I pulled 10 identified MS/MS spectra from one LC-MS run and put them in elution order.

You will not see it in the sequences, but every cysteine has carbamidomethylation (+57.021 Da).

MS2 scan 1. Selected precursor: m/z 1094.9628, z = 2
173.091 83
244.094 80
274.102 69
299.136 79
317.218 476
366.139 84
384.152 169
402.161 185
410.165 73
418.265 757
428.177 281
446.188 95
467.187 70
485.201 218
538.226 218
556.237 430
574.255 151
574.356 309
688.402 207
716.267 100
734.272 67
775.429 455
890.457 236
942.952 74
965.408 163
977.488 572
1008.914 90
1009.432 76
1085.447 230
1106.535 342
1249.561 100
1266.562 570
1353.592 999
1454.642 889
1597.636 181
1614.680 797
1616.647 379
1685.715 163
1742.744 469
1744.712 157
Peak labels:
  317.218 y(3) +GIK
  418.265 y(4) +T
  574.356 y(6) +GV
  688.402 y(7) +N
  775.429 y(8) +S
  890.457 y(9) +D
  977.488 y(10) +S
  1106.535 y(11) +E
  1266.562 y(12) +C
  1353.592 y(13) +S
  1454.642 y(14) +T
  1614.680 y(15) +C
  1685.715 y(16) +A
  1742.744 y(17) +G
  173.091 b(2) +TA
  446.188 b(5) +SGE
  734.272 b(8) +GAC
  1597.636 y(15)-NH3
  299.136 b(4)-H2O
  428.177 b(5)-H2O
  485.201 b(6)-H2O
  556.237 b(7)-H2O
  716.267 b(8)-H2O
  1085.447 precursor-H2O^2+
  244.094 internal GEG
  274.102 internal SGE
First choice: TASGEGACTSCESDSNGVTGIK via the M+1 peak [very strong]
Intensity explained: 82%

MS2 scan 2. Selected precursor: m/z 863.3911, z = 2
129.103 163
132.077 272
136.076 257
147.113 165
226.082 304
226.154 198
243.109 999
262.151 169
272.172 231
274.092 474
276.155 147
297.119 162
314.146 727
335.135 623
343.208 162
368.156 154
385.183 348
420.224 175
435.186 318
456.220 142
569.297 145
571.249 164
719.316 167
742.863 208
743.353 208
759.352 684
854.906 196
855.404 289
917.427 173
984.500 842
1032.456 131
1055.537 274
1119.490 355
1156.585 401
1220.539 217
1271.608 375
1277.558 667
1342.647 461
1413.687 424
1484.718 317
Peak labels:
  272.172 y(2) +PR
  343.208 y(3) +A
  917.427 y(8)
  1032.456 y(9) +D
  1119.490 y(10) +S
  1220.539 y(11) +T
  1277.558 y(12) +G
  335.135 b(3) +YGN
  136.076 immonium Y
First choice: YGNLGTSDNETETAPR via the M+1 peak [very strong]
Intensity explained: 22%
From protein: ATP-dependent RNA helicase (GL50803_0016887, A8BG90)

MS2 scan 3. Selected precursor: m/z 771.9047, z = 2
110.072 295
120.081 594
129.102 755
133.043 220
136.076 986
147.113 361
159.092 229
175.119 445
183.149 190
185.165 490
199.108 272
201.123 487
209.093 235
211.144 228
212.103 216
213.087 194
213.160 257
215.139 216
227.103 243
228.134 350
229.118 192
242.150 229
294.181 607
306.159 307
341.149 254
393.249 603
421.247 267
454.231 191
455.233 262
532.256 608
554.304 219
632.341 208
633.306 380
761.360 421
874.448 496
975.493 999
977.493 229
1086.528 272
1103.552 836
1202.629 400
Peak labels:
  175.119 y(1) +R
  306.159 y(2) +M
  532.256 y(4) +PE
  633.306 y(5) +T
  761.360 y(6) +Q
  874.448 y(7) +L
  975.493 y(8) +T
  1103.552 y(9) +Q
  1202.629 y(10) +V
  227.103 b(2) +EP
  1086.528 y(9)-NH3
  209.093 b(2)-H2O
  421.247 b(4)-H2O
  199.108 a(2)
  183.149 internal PI-CO
  185.165 internal IV-CO
  211.144 internal PI
  213.160 internal IV
  215.139 internal TL
  228.134 internal VQ
  242.150 internal LQ
First choice: EPIVQTLQTPEMR via the M+1 peak [very strong]
Intensity explained: 53%
From protein: Uncharacterized protein (GL50803_0012105, A8BFR3)

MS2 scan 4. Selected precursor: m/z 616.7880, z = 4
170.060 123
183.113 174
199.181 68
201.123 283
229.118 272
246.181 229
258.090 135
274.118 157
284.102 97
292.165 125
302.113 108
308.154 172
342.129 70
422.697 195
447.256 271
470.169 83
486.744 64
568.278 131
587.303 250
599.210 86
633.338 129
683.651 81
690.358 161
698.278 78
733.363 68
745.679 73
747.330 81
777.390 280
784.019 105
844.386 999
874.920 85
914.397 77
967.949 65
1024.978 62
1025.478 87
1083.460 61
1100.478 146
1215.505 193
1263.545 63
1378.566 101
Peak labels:
  246.181 y(2) +VK
  587.303 y(5) +PDE
  747.330 y(6) +C
  844.386 y(7) +P
  422.697 y(7)^2+
  486.744 y(8)^2+ +K
  568.278 y(9)^2+ +Y
  874.920 y(14)^2+
  967.949 y(16)^2+ +AD
  1024.978 y(17)^2+ +N
  683.651 y(17)^3+
  745.679 y(18)^3+ +W
  784.019 y(19)^3+ +D
  229.118 b(2) +ID
  1100.478 b(9)
  698.278 b(6)-NH3
  1083.460 b(9)-NH3
  201.123 a(2)
  258.090 internal PC
  274.118 internal DW-CO
  292.165 internal YK
  302.113 internal DW
  342.129 internal PDE
  470.169 internal PCPD
  599.210 internal PCPDE
  1025.478 y(17)^2+ iso1
First choice: IDWNADHFTLDYKPCPDEVK via the M+1 peak [very strong]
Intensity explained: 67%

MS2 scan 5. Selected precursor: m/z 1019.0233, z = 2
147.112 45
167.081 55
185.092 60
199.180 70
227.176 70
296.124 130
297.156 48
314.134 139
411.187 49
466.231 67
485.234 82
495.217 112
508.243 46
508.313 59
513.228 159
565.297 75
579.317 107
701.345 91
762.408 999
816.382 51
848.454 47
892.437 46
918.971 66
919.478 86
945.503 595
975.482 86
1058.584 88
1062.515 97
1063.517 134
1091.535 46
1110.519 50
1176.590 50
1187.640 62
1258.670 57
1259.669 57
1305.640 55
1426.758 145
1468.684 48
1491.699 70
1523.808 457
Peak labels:
  147.112 y(1) +K
  565.297 y(5)
  848.454 y(8) +PSV
  945.503 y(9) +P
  1058.584 y(10) +L
  1187.640 y(11) +E
  1258.670 y(12) +A
  1426.758 y(14) +PA
  1523.808 y(15) +P
  762.408 y(15)^2+
  918.971 y(18)^2+ +PSE
  297.156 b(4)
  513.228 b(6) +SE
  1091.535 b(12)
  495.217 b(6)-H2O
  485.234 a(6)
  167.081 internal PS-H2O
  185.092 internal PS
  296.124 internal PSE-H2O
  314.134 internal PSE
  411.187 internal PSEP
  466.231 internal PPAAE
  508.243 internal PSEPP
  579.317 internal PPAAEL
  919.478 y(18)^2+ iso1
  1259.669 y(12) iso1
First choice: GAAPSEPPAAELPPSVAAFEK via the M+1 peak [very strong]
Intensity explained: 80%
From protein: Methionyl-tRNA synthetase (GL50803_004606, A8BAA4)

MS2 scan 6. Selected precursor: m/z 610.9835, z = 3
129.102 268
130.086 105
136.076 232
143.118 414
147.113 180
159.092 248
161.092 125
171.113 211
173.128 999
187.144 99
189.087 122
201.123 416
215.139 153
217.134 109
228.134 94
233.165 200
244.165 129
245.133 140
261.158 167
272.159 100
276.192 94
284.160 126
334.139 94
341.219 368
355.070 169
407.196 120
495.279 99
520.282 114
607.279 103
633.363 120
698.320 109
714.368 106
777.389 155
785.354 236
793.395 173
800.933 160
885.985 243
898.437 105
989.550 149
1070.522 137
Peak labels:
  147.113 y(1) +K
  261.158 y(2) +N
  698.320 y(7)
  785.354 y(8) +S
  898.437 y(9) +I
  1070.522 y(11) +TA
  714.368 y(14)^2+ +PFL
  189.087 b(2) +TS
  129.102 y(1)-H2O
  130.086 y(1)-NH3
  284.160 b(3)-H2O
  161.092 a(2)
  272.159 internal AIS
First choice: TSLTPFLTAISGDGAHNK via the M+1 peak [strong]
Intensity explained: 25%
From protein: Uncharacterized protein (GL50803_008471, E2RTS9)

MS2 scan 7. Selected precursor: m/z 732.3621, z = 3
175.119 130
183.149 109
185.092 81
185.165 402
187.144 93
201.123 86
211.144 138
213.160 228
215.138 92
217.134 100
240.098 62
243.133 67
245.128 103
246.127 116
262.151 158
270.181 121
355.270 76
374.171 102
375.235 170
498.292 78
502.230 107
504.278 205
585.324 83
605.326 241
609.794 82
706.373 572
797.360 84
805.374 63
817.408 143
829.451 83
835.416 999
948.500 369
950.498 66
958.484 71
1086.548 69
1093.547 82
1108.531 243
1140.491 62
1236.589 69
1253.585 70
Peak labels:
  175.119 y(1) +R
  262.151 y(2) +S
  375.235 y(3) +I
  504.278 y(4) +E
  605.326 y(5) +T
  706.373 y(6) +T
  835.416 y(7) +E
  948.500 y(8) +I
  1108.531 y(9) +C
  1236.589 y(10) +Q
  805.374 y(13)^2+ +PFE
  213.160 b(2) +LV
  270.181 b(3) +G
  498.292 b(5) +LD
  585.324 b(6) +S
  829.451 b(8) +PF
  958.484 b(9) +E
  1086.548 b(10) +Q
  245.128 y(2)-NH3
  817.408 y(7)-H2O
  609.794 y(10)-H2O^2+
  185.165 a(2)
  185.092 internal SP
  201.123 internal IS
  215.138 internal IE-CO
  243.133 internal IE
  374.171 internal PFE
  502.230 internal PFEQ
First choice: LVGLDSPFEQCIETTEISR via the M+1 peak [very strong]
Intensity explained: 83%
From protein: Ubiquitin carboxyl-terminal hydrolase (GL50803_0014460, A8BBI7)

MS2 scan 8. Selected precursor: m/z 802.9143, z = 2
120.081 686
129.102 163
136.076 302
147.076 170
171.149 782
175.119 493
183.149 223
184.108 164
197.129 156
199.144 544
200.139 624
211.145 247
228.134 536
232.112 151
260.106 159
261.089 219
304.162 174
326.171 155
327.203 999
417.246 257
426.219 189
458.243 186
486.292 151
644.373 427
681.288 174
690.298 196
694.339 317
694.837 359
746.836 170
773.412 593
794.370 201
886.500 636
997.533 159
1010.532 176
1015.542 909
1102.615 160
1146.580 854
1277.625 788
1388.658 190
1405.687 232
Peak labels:
  175.119 y(1) +R
  304.162 y(2) +E
  417.246 y(3) +L
  644.373 y(5) +NL
  773.412 y(6) +E
  886.500 y(7) +L
  1015.542 y(8) +E
  1146.580 y(9) +M
  1277.625 y(10) +M
  1405.687 y(11) +Q
  199.144 b(2) +VV
  327.203 b(3) +Q
  458.243 b(4) +M
  997.533 y(8)-H2O
  1388.658 y(11)-NH3
  694.339 y(11)-H2O^2+
  694.837 y(11)-NH3^2+
  171.149 a(2)
  200.139 internal VQ-CO
  228.134 internal VQ
  232.112 internal QM-CO
  260.106 internal QM
  261.089 internal ME
First choice: VVQMMELENLLER via the M+1 peak [very strong]
Intensity explained: 74%
From protein: RNase L inhibitor (GL50803_007662, E2RTS3)

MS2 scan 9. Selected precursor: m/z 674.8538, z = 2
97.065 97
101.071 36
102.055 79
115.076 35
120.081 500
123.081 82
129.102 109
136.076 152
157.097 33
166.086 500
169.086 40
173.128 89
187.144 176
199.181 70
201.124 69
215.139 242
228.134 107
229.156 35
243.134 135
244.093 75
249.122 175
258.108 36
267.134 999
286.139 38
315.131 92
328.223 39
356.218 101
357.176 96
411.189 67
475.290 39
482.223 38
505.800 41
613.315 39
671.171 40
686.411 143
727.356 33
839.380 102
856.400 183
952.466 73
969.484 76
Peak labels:
  166.086 y(1) +F
  267.134 y(2) +T
  228.134 b(2) +IN
  357.176 b(3) +E
  727.356 b(7)
  856.400 b(8) +E
  969.484 b(9) +L
  249.122 y(2)-H2O
  475.290 y(4)-H2O
  411.189 b(4)-NH3
  839.380 b(8)-NH3
  952.466 b(9)-NH3
  187.144 internal IT-CO
  215.139 internal IT
  243.134 internal EL
  244.093 internal NE
  258.108 internal EAG
  315.131 internal NEA
  328.223 internal LIT
  356.218 internal LEL
  102.055 immonium E
  120.081 immonium F
First choice: INEAGELELITF [very strong]
Error: +0.6 ppm
Intensity explained: 77%
From protein: Thioredoxin (GL50803_00104250, A8B4C4)

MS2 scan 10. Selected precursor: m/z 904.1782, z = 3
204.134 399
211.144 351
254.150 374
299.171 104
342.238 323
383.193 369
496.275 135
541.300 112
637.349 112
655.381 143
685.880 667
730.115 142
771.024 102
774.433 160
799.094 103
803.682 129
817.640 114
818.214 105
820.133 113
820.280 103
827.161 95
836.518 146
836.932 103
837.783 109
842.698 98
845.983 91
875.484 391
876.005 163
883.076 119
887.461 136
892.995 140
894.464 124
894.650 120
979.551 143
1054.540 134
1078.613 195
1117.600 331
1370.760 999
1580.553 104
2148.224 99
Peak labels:
  204.134 y(2) +GK
  774.433 y(7)
  875.484 y(8) +T
  1117.600 y(10) +EI
  637.349 y(12)^2+ +GV
  1370.760 y(13) +P
  685.880 y(13)^2+
  541.300 b(5)
  979.551 b(9)
  1078.613 b(10) +V
  655.381 y(6)-H2O
  211.144 internal LP
  254.150 internal PGV
  299.171 internal ALN
  383.193 internal PGVE
  496.275 internal PGVEI
First choice: LEALNLPDLVFLPGVEITTENLLGK via the M+2 peak [strong]
Intensity explained: 62%
From protein: Metal-dependent phosphoesterase (GL50803_008929, A8BB70)

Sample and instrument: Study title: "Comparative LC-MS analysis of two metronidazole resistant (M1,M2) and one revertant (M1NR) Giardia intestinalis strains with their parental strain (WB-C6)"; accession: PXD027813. The sample was obtained from Giardia lamblia ATCC 50803. The proteins underwent trypsin digestion. How were the spectra acquired? On Q Exactive Plus, using HCD.